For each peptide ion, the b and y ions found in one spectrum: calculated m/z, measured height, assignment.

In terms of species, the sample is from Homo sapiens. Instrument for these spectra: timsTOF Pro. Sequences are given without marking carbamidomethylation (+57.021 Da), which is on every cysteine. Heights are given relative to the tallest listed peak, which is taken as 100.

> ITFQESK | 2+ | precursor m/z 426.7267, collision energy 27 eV
234.145   53 (y2)
362.207   30 (b3)
363.187   25 (y3)
491.246   34 (y4)
638.314   39 (y5)
739.362   100 (y6)

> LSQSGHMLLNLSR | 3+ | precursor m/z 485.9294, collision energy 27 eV
262.151   29 (y2)
423.747   78 (y7^2)
489.278   36 (y4)
492.276   30 (y8^2)
520.787   41 (y9^2)
564.303   16 (y10^2)
602.362   100 (y5)
628.332   53 (y11^2)
641.335   45 (b12^2)
671.848   44 (y12^2)
715.446   100 (y6)
741.335   22 (b7)
846.487   79 (y7)
854.419   35 (b8)
1127.599   35 (y10)

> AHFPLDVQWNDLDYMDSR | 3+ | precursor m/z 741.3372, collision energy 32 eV
356.172   75 (b3)
508.218   84 (y4)
566.309   27 (b5)
671.282   87 (y5)
681.336   77 (b6)
780.404   61 (b7)
786.309   100 (y6)
899.393   84 (y7)
908.462   56 (b8)
1014.420   47 (y8)
1094.542   20 (b9)
1128.463   92 (y9)
1314.542   82 (y10)

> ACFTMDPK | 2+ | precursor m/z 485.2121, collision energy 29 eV
244.166   56 (y2)
359.193   29 (y3)
490.233   58 (y4)
591.281   19 (y5)
738.349   100 (y6)

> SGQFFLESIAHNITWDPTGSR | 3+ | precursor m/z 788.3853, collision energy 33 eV
420.220   47 (y4)
517.273   39 (y5)
567.256   45 (b5)
680.340   42 (b6)
809.383   23 (b7)
818.379   7 (y7)
842.408   22 (y15^2)
919.427   6 (y8)
972.468   100 (b17^2)
972.484   56 (y17^2)
1046.018   56 (y18^2)
1146.554   46 (y10)
1283.613   41 (y11)
1354.650   48 (y12)

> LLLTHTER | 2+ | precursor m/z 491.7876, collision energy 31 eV
227.175   6 (b2)
304.162   4 (y2)
340.259   5 (b3)
405.209   11 (y3)
441.307   3 (b4)
542.268   15 (y4)
578.366   2 (b5)
643.316   69 (y5)
679.414   3 (b6)
756.400   100 (y6)
808.456   1 (b7)
869.484   10 (y7)

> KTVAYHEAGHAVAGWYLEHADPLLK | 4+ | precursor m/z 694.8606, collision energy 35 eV
373.281   71 (y3)
470.334   16 (y4)
547.773   75 (b10^2)
656.398   41 (y6)
668.344   100 (b13^2)
696.855   53 (b14^2)
700.378   46 (b6)
793.457   39 (y7)
1035.583   47 (y9)
1107.558   33 (y20^2)
1154.051   42 (b21^2)

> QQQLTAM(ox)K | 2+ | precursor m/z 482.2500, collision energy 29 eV
294.148   100 (y2)
365.185   90 (y3)
466.233   67 (y4)
498.267   97 (b4)
579.317   70 (y5)
707.376   63 (y6)

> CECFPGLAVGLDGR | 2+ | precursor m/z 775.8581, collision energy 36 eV
290.081   30 (b2)
347.167   23 (y3)
450.111   50 (b3)
460.251   26 (y4)
517.273   50 (y5)
597.180   38 (b4)
616.341   23 (y6)
687.378   15 (y7)
694.232   7 (b5)
751.254   21 (b6)
800.462   25 (y8)
857.484   41 (y9)
864.338   24 (b7)
935.375   3 (b8)
954.537   100 (y10)
1034.443   25 (b9)
1101.605   8 (y11)
1261.636   33 (y12)
1390.678   6 (y13)